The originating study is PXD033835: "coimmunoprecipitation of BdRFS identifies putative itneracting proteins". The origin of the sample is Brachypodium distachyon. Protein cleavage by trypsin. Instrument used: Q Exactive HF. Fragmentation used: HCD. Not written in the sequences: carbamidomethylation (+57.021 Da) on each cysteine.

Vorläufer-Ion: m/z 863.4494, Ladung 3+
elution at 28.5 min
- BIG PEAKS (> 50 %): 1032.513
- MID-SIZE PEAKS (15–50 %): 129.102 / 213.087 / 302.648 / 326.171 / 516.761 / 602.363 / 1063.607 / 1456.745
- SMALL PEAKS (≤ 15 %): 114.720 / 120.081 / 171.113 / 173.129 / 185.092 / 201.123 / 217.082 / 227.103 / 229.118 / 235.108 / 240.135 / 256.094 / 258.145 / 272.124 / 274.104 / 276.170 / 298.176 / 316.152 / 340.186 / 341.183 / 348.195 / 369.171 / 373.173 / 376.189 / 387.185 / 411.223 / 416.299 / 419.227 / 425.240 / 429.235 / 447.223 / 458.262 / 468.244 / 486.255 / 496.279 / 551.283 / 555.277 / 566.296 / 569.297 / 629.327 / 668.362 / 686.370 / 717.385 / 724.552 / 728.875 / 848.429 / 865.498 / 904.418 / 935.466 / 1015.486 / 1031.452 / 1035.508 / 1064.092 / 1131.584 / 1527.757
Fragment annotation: 416.30 = y3 +IRK; 602.36 = y5 +GE; 717.39 = y6 +D; 848.43 = y7 +M; 935.47 = y8 +S; 1032.51 = y9 +P; 516.76 = y9++; 1131.58 = y10 +V; 566.30 = y10++; 1456.75 = y13 +PDI; 728.88 = y13++; 171.11 = b2 +LG; 258.15 = b3 +S; 387.19 = b4 +E; 486.26 = b5 +V; 686.37 = b7 +TV; 129.10 = y1-H2O; 1015.49 = y9-NH3; 240.14 = b3-H2O; 369.17 = b4-H2O; 468.24 = b5-H2O; 569.30 = b6-H2O; 668.36 = b7-H2O; 458.26 = a5; 173.13 = internal VT-CO; 185.09 = internal PS; 201.12 = internal VT; 213.09 = internal PD; 217.08 = internal SE; 229.12 = internal EV; 256.09 = internal GSE-H2O; 274.10 = internal GSE; 316.15 = internal SEV; 326.17 = internal PDI; 373.17 = internal GSEV; 376.19 = internal VEF; 425.24 = internal PDIV; 429.24 = internal EVTV; 447.22 = internal VEFA; 120.08 = immonium F
Best candidate: LGSEVTVVEFAPDIVPSMDGEIRK (confidence 99%)
Modified residues: none | Monoisotopic mass: 2587.3204 Da | Backbone bonds with an ion: 13 of 23 | Measured neutral mass: 2587.326 Da | Residues whose order the peaks leave open: L1-G2, T6-V7, V8-A11, P12-I14, G20-E21, I22-K24